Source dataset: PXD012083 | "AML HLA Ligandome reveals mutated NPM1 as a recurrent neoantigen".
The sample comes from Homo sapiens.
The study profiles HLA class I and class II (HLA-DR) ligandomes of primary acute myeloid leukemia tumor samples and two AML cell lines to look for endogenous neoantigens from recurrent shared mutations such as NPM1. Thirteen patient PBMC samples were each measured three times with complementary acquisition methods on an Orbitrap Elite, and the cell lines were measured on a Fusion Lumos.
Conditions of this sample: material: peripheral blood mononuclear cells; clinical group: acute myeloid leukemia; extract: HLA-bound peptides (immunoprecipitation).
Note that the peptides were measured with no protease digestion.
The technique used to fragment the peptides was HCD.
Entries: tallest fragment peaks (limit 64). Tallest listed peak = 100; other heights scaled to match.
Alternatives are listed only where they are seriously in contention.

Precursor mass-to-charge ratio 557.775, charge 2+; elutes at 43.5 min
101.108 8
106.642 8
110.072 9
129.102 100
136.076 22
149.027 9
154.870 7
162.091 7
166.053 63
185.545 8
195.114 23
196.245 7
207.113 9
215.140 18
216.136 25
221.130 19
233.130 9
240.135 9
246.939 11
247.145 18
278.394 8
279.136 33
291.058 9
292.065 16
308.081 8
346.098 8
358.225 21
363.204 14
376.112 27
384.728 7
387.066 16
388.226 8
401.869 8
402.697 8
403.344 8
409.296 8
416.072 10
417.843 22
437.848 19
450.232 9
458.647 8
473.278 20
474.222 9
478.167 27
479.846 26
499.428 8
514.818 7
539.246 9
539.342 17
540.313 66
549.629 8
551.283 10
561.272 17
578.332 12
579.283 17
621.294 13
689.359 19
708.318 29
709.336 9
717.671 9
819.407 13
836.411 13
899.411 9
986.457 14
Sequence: KSFSKEELM[+15.9949] - 99%
Modifications: oxidation on M9; Calculated monoisotopic mass: 1113.5376 Da; Matched intensity: 23%; Cleavages seen: 7 of 8; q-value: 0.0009; Protein's organism: Homo sapiens; Order not fixed by the main ion series: none
Ions assigned: 166.053 (y1) | 279.136 (y2) | 216.136 (b2) | 689.359 (b6-H2O) | 215.140 (y2-CH4SO) | 986.457 (y8) | 363.204 (b3) | 836.411 (b7) | 578.332 (b5) | 899.411 (y7) | 450.232 (b4) | 474.222 (int. SKEE) | 101.108 (a1)